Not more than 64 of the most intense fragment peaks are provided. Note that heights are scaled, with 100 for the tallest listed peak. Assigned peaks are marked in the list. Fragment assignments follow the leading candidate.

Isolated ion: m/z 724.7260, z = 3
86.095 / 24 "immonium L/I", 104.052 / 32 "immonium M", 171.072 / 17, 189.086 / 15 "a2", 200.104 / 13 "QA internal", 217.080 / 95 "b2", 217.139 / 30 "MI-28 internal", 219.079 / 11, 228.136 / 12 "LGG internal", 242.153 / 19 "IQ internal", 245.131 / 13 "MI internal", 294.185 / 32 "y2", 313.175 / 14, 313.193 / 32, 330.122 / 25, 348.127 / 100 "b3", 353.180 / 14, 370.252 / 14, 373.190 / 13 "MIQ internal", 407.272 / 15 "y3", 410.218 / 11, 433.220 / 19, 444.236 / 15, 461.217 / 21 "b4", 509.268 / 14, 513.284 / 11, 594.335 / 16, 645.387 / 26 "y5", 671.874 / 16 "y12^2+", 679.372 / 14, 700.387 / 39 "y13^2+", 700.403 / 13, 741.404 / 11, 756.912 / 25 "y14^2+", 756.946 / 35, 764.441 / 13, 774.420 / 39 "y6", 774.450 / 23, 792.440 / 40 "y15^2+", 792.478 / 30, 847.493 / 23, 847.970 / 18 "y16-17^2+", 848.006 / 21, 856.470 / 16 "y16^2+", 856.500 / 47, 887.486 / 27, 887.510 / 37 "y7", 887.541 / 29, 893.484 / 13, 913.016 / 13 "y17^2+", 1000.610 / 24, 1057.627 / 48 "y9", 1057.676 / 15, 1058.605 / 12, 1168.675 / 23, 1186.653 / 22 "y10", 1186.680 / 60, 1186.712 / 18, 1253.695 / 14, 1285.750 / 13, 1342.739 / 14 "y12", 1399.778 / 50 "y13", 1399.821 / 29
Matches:
#1 TDMIQALGGVEGILEHTLFK: firm
PTMs: none
Formula: C97H158N24O30S
Precursor mass error: +12.2 ppm
Explained intensity: 54%
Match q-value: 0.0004

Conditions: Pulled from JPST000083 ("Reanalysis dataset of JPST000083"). organism=Homo sapiens. Recorded for this sample: strain: 414C2 induced pluripotent stem cell line; material: cells. Digestion was done with trypsin. The instrument in this experiment was TripleTOF 5600.